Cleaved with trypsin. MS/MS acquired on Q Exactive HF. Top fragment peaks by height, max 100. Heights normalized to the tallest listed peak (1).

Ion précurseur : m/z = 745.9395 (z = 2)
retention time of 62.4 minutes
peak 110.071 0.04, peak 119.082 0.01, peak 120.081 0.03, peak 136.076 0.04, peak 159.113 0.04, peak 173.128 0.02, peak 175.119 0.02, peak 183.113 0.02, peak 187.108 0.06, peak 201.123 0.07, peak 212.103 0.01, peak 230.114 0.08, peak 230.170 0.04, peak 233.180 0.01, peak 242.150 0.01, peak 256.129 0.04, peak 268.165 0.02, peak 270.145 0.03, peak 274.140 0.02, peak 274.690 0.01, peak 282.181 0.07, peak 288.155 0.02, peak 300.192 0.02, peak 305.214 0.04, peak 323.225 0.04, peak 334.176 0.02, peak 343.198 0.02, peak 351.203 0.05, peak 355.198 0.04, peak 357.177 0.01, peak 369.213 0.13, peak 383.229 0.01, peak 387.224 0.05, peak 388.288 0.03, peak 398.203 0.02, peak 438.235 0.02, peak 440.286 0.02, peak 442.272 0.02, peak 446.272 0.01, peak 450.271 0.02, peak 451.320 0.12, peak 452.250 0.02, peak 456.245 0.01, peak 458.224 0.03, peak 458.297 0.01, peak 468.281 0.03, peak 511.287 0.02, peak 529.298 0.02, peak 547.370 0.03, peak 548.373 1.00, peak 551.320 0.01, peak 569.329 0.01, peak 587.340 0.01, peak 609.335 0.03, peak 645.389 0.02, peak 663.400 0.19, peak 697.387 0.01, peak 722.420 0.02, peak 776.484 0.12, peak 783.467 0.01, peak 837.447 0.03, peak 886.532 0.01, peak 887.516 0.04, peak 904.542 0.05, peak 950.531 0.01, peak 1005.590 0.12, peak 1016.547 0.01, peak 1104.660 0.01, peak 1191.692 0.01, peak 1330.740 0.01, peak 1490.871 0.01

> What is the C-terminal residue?
Lysine, i.e. K.

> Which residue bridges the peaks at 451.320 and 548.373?
The gap equals 97.053 and corresponds to proline (P), which has a residue mass of 97.053.

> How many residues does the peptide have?
Its length is 11 residues.

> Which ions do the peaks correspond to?
451.320,y1
548.373,y2
663.400,y3
776.484,y4
904.542,y5
1005.590,y6
1104.660,y7
1191.692,y8
201.123,b2
300.192,b3
387.224,b4
587.340,b6
645.389,y3-H2O
886.532,y5-H2O
887.516,y5-NH3
183.113,b2-H2O
282.181,b3-H2O
369.213,b4-H2O
468.281,b5-H2O
569.329,b6-H2O
697.387,b7-H2O
173.128,a2
1490.871,precursor
159.113,internal-SV-CO
187.108,internal-SV
212.103,internal-TQ-H2O
230.114,internal-TQ
242.150,internal-QL
256.129,internal-SVS-H2O
270.145,internal-SVT-H2O
274.140,internal-SVS
288.155,internal-SVT
343.198,internal-TQL
357.177,internal-QLD
458.224,internal-TQLD
305.214,tag ion

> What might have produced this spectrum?
  LSVSVTQLDPK[TMTpro]: 0.99

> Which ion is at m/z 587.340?
It is b6 at m/z 587.340: the first 6 residues (LSVSVT), charge 1+.

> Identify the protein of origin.
Actin-binding protein WASF1 (Wasf1, Q5BJU7), residues 76 to 86.

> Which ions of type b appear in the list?
b2, b3, b4 and b6.

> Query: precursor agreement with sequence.
Using the theoretical m/z of 745.9411, one obtains an error of -2.1 ppm.